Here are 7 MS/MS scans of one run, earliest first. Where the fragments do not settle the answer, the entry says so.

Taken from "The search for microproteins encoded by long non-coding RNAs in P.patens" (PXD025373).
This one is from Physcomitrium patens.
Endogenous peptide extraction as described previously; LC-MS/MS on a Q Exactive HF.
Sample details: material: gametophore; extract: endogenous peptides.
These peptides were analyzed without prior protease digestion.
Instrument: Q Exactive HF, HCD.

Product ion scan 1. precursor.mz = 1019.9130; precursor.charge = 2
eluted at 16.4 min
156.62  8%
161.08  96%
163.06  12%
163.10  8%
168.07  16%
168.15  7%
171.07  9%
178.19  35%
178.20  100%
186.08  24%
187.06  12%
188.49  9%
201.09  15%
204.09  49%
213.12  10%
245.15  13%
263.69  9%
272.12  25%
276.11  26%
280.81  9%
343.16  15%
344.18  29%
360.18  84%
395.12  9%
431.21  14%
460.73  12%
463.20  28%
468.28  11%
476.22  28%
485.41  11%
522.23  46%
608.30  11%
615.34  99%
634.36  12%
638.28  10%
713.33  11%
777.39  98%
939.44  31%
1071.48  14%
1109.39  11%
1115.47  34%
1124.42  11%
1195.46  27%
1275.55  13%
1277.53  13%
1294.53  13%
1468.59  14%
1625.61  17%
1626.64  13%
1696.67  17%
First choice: AEAAASDEVADEDASSEKDE [strong]
Error: -1.0 ppm | Precursor neutral mass: 2037.811 Da
Labelled peaks:
156.62  8% [?]
161.08  96% [?]
163.06  12% [?]
163.10  8% [?]
168.07  16% [?]
168.15  7% [?]
171.07  9% [?]
178.19  35% [?]
178.20  100% [?]
186.08  24% [?]
187.06  12% [?]
188.49  9% [?]
201.09  15% [b(2)+]
204.09  49% [?]
213.12  10% [?]
245.15  13% [?]
263.69  9% [?]
272.12  25% [b(3)+]
276.11  26% [?]
280.81  9% [?]
343.16  15% [b(4)+]
344.18  29% [?]
360.18  84% [?]
395.12  9% [?]
431.21  14% [?]
460.73  12% [?]
463.20  28% [?]
468.28  11% [?]
476.22  28% [?]
485.41  11% [?]
522.23  46% [?]
608.30  11% [?]
615.34  99% [?]
634.36  12% [?]
638.28  10% [?]
713.33  11% [?]
777.39  98% [?]
939.44  31% [?]
1071.48  14% [?]
1109.39  11% [?]
1115.47  34% [?]
1124.42  11% [y(10)+]
1195.46  27% [y(11)+]
1275.55  13% [?]
1277.53  13% [?]
1294.53  13% [y(12)+]
1468.59  14% [?]
1625.61  17% [?]
1626.64  13% [?]
1696.67  17% [y(16)+]

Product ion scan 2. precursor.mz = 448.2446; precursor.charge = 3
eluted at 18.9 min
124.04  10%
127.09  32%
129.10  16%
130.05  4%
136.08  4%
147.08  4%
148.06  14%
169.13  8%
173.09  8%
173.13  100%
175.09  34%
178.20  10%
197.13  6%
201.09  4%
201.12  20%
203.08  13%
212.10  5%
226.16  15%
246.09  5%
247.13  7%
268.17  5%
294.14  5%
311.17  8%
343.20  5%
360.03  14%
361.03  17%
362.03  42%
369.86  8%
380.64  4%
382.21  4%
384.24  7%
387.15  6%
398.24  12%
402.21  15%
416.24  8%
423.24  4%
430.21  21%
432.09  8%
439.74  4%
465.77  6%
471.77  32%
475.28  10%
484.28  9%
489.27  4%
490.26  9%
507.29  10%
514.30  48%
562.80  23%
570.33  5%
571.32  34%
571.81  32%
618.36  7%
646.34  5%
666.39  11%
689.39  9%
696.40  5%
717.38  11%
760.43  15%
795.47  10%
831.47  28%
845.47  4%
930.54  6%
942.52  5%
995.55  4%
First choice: SIEAPKAAKEAVE [very strong]
Error: -1.5 ppm | Precursor neutral mass: 1341.712 Da
Labelled peaks:
124.04  10% [?]
127.09  32% [?]
129.10  16% [?]
130.05  4% [y(1)-H2O+]
136.08  4% [?]
147.08  4% [?]
148.06  14% [y(1)+]
169.13  8% [?]
173.09  8% [?]
173.13  100% [a(2)+]
175.09  34% [?]
178.20  10% [?]
197.13  6% [?]
201.09  4% [?]
201.12  20% [b(2)+]
203.08  13% [?]
212.10  5% [?]
226.16  15% [?]
246.09  5% [?]
247.13  7% [y(2)+]
268.17  5% [?]
294.14  5% [?]
311.17  8% [?]
343.20  5% [?]
360.03  14% [?]
361.03  17% [?]
362.03  42% [?]
369.86  8% [?]
380.64  4% [?]
382.21  4% [?]
384.24  7% [?]
387.15  6% [?]
398.24  12% [?]
402.21  15% [?]
416.24  8% [?]
423.24  4% [y(8)++]
430.21  21% [?]
432.09  8% [?]
439.74  4% [?]
465.77  6% [?]
471.77  32% [y(9)++]
475.28  10% [?]
484.28  9% [?]
489.27  4% [?]
490.26  9% [?]
507.29  10% [y(10)++]
514.30  48% [?]
562.80  23% [y(11)-H2O++]
570.33  5% [?]
571.32  34% [?]
571.81  32% [y(11)++]
618.36  7% [?]
646.34  5% [y(6)+]
666.39  11% [?]
689.39  9% [?]
696.40  5% [?]
717.38  11% [y(7)+]
760.43  15% [?]
795.47  10% [?]
831.47  28% [?]
845.47  4% [y(8)+]
930.54  6% [?]
942.52  5% [y(9)+]
995.55  4% [y(10)-H2O+]
Likely interfering peptide: AMNPVAAAKSKAGQ/3 at m/z 448.58, with 147.08 (y(1)+), 203.08 (b(2)+), 490.26 (y(5)+), 618.36 (y(6)+), 689.39 (y(7)+), 760.43 (y(8)+), 831.47 (y(9)+), 930.54 (y(10)+)

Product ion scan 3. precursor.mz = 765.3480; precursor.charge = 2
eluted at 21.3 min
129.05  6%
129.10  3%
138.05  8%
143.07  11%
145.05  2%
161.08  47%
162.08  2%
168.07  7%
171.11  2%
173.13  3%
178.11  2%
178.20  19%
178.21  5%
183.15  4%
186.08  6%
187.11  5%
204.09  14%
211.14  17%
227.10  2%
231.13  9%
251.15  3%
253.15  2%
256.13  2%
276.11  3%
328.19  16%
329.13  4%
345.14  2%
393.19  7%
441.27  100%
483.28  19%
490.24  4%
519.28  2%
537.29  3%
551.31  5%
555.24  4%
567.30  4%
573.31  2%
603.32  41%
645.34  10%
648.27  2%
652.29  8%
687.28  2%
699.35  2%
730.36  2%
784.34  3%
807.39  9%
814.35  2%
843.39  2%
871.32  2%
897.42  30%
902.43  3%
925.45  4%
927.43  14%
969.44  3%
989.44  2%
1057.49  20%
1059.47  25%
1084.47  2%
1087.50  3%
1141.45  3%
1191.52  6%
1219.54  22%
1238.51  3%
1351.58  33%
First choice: unidentified
Precursor neutral mass: 1528.681 Da

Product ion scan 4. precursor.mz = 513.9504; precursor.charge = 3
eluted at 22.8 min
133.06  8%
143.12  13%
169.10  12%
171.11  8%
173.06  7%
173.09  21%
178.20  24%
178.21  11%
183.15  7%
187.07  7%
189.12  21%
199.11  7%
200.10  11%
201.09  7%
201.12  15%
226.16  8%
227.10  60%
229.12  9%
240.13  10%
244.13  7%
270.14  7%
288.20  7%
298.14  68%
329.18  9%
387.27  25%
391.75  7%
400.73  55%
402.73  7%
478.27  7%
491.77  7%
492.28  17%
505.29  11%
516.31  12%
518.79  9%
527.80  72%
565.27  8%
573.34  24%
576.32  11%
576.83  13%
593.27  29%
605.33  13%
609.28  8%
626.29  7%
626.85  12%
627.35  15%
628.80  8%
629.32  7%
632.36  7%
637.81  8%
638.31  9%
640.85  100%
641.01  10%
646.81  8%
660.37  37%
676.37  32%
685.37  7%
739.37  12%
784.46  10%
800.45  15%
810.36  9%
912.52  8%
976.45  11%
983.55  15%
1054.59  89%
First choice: KAEKVEVGAAAPEAVA [very strong]
Error: -0.7 ppm | Precursor neutral mass: 1538.829 Da
Labelled peaks:
133.06  8% [?]
143.12  13% [?]
169.10  12% [?]
171.11  8% [y(2)-H2O+]
173.06  7% [?]
173.09  21% [?]
178.20  24% [?]
178.21  11% [?]
183.15  7% [?]
187.07  7% [?]
189.12  21% [y(2)+]
199.11  7% [?]
200.10  11% [int GAA]
201.09  7% [?]
201.12  15% [?]
226.16  8% [?]
227.10  60% [?]
229.12  9% [?]
240.13  10% [int AAP]
244.13  7% [?]
270.14  7% [?]
288.20  7% [?]
298.14  68% [int APE]
329.18  9% [b(3)+]
387.27  25% [?]
391.75  7% [?]
400.73  55% [?]
402.73  7% [?]
478.27  7% [?]
491.77  7% [?]
492.28  17% [b(10)++]
505.29  11% [?]
516.31  12% [?]
518.79  9% [b(11)-H2O++]
527.80  72% [b(11)++]
565.27  8% [?]
573.34  24% [?]
576.32  11% [b(12)++]
576.83  13% [b(12)++ isotope]
593.27  29% [?]
605.33  13% [?]
609.28  8% [?]
626.29  7% [?]
626.85  12% [?]
627.35  15% [?]
628.80  8% [?]
629.32  7% [?]
632.36  7% [?]
637.81  8% [?]
638.31  9% [?]
640.85  100% [b(13)++]
641.01  10% [?]
646.81  8% [?]
660.37  37% [?]
676.37  32% [b(14)++]
685.37  7% [?]
739.37  12% [?]
784.46  10% [b(7)+]
800.45  15% [?]
810.36  9% [?]
912.52  8% [b(9)+]
976.45  11% [?]
983.55  15% [b(10)+]
1054.59  89% [b(11)+]

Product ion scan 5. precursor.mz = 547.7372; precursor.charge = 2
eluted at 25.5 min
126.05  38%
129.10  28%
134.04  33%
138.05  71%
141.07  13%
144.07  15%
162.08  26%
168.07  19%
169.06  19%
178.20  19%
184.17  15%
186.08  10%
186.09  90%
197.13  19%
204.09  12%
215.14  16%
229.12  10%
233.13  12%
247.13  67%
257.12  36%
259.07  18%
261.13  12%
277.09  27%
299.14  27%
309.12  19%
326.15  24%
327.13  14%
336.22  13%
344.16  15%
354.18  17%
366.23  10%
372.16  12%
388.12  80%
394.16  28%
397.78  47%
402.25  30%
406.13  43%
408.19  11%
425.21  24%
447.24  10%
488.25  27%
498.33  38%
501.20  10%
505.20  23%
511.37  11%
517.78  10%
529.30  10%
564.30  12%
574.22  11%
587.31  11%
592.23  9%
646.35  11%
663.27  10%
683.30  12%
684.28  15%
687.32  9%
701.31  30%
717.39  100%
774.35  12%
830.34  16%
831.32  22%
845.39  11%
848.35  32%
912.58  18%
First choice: ANASVEEM(+15.99)LD [very strong]
Error: +0.1 ppm | Precursor neutral mass: 1093.460 Da
Labelled peaks:
126.05  38% [?]
129.10  28% [?]
134.04  33% [y(1)+]
138.05  71% [?]
141.07  13% [?]
144.07  15% [?]
162.08  26% [?]
168.07  19% [?]
169.06  19% [b(2)-NH3+]
178.20  19% [?]
184.17  15% [?]
186.08  10% [?]
186.09  90% [b(2)+]
197.13  19% [?]
204.09  12% [?]
215.14  16% [?]
229.12  10% [y(2)-H2O+]
233.13  12% [?]
247.13  67% [y(2)+]
257.12  36% [b(3)+]
259.07  18% [?]
261.13  12% [?]
277.09  27% [?]
299.14  27% [?]
309.12  19% [?]
326.15  24% [b(4)-H2O+]
327.13  14% [b(4)-NH3+]
336.22  13% [?]
344.16  15% [b(4)+]
354.18  17% [?]
366.23  10% [?]
372.16  12% [?]
388.12  80% [int EEM(+15.99)-H2O]
394.16  28% [y(3)+]
397.78  47% [?]
402.25  30% [?]
406.13  43% [int EEM(+15.99)]
408.19  11% [?]
425.21  24% [b(5)-H2O+]
447.24  10% [?]
488.25  27% [?]
498.33  38% [?]
501.20  10% [?]
505.20  23% [y(4)-H2O+]
511.37  11% [?]
517.78  10% [?]
529.30  10% [?]
564.30  12% [?]
574.22  11% [?]
587.31  11% [?]
592.23  9% [?]
646.35  11% [?]
663.27  10% [?]
683.30  12% [b(7)-H2O+]
684.28  15% [b(7)-NH3+]
687.32  9% [y(6)-CH4SO+]
701.31  30% [b(7)+]
717.39  100% [?]
774.35  12% [y(7)-CH4SO+]
830.34  16% [b(8)-H2O+]
831.32  22% [b(8)-NH3+]
845.39  11% [y(8)-CH4SO+]
848.35  32% [b(8)+]
912.58  18% [?]

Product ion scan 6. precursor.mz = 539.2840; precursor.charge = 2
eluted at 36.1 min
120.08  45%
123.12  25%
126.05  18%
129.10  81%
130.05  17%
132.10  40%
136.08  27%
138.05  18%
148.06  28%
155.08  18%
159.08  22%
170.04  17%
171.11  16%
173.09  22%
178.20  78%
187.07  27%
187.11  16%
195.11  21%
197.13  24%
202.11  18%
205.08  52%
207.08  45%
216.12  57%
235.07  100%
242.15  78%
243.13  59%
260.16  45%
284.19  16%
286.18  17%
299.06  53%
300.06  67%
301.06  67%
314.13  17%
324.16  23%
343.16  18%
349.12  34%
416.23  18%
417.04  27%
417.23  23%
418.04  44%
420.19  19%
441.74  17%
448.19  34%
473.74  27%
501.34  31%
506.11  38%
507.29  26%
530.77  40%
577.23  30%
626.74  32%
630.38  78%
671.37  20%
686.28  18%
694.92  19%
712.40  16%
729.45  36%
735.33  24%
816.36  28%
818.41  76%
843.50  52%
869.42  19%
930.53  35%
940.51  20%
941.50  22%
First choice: M(+15.99)SNVEKIQL [very strong]
Error: -0.1 ppm | Precursor neutral mass: 1076.553 Da
Labelled peaks:
120.08  45% [?]
123.12  25% [?]
126.05  18% [?]
129.10  81% [?]
130.05  17% [?]
132.10  40% [y(1)+]
136.08  27% [?]
138.05  18% [?]
148.06  28% [?]
155.08  18% [?]
159.08  22% [?]
170.04  17% [?]
171.11  16% [?]
173.09  22% [?]
178.20  78% [?]
187.07  27% [?]
187.11  16% [?]
195.11  21% [?]
197.13  24% [?]
202.11  18% [?]
205.08  52% [?]
207.08  45% [a(2)+]
216.12  57% [?]
235.07  100% [b(2)+]
242.15  78% [y(2)-H2O+]
243.13  59% [y(2)-NH3+]
260.16  45% [y(2)+]
284.19  16% [?]
286.18  17% [?]
299.06  53% [?]
300.06  67% [?]
301.06  67% [?]
314.13  17% [?]
324.16  23% [?]
343.16  18% [int NVE]
349.12  34% [b(3)+]
416.23  18% [?]
417.04  27% [?]
417.23  23% [?]
418.04  44% [?]
420.19  19% [a(4)+]
441.74  17% [?]
448.19  34% [b(4)+]
473.74  27% [b(8)++]
501.34  31% [y(4)+]
506.11  38% [?]
507.29  26% [precursor-CH4SO++]
530.77  40% [precursor-NH3++]
577.23  30% [b(5)+]
626.74  32% [?]
630.38  78% [y(5)+]
671.37  20% [?]
686.28  18% [?]
694.92  19% [?]
712.40  16% [?]
729.45  36% [y(6)+]
735.33  24% [?]
816.36  28% [?]
818.41  76% [b(7)+]
843.50  52% [y(7)+]
869.42  19% [?]
930.53  35% [y(8)+]
940.51  20% [?]
941.50  22% [?]

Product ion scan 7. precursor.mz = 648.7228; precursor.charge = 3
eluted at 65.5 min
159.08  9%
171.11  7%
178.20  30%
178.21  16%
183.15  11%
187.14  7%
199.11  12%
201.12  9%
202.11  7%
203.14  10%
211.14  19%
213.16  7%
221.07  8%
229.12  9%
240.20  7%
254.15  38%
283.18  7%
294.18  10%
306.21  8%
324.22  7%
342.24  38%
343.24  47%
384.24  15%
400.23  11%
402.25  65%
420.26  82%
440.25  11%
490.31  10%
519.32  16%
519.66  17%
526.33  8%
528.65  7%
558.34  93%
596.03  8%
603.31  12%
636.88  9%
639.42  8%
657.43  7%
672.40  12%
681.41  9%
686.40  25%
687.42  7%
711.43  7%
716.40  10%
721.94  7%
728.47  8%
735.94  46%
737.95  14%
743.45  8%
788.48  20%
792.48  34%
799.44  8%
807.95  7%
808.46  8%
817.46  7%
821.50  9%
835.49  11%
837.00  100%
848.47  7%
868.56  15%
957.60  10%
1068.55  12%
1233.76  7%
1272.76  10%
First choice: ASLPTIQYLTKAGAKVVLA [very strong]
Error: +0.5 ppm | Precursor neutral mass: 1943.147 Da
Labelled peaks:
159.08  9% [b(2)+]
171.11  7% [?]
178.20  30% [?]
178.21  16% [?]
183.15  11% [?]
187.14  7% [?]
199.11  12% [?]
201.12  9% [?]
202.11  7% [?]
203.14  10% [y(2)+]
211.14  19% [?]
213.16  7% [?]
221.07  8% [?]
229.12  9% [?]
240.20  7% [?]
254.15  38% [b(3)-H2O+]
283.18  7% [?]
294.18  10% [?]
306.21  8% [?]
324.22  7% [?]
342.24  38% [?]
343.24  47% [?]
384.24  15% [?]
400.23  11% [?]
402.25  65% [?]
420.26  82% [?]
440.25  11% [int PTIQ]
490.31  10% [?]
519.32  16% [?]
519.66  17% [?]
526.33  8% [?]
528.65  7% [?]
558.34  93% [y(16)+++]
596.03  8% [y(17)+++]
603.31  12% [int PTIQY]
636.88  9% [?]
639.42  8% [?]
657.43  7% [y(7)+]
672.40  12% [y(13)-H2O++]
681.41  9% [y(13)++]
686.40  25% [?]
687.42  7% [?]
711.43  7% [y(8)-NH3+]
716.40  10% [int PTIQYL]
721.94  7% [?]
728.47  8% [y(8)+]
735.94  46% [?]
737.95  14% [y(14)++]
743.45  8% [?]
788.48  20% [y(15)++]
792.48  34% [?]
799.44  8% [?]
807.95  7% [?]
808.46  8% [?]
817.46  7% [?]
821.50  9% [?]
835.49  11% [?]
837.00  100% [y(16)++]
848.47  7% [?]
868.56  15% [?]
957.60  10% [y(10)+]
1068.55  12% [?]
1233.76  7% [y(12)+]
1272.76  10% [?]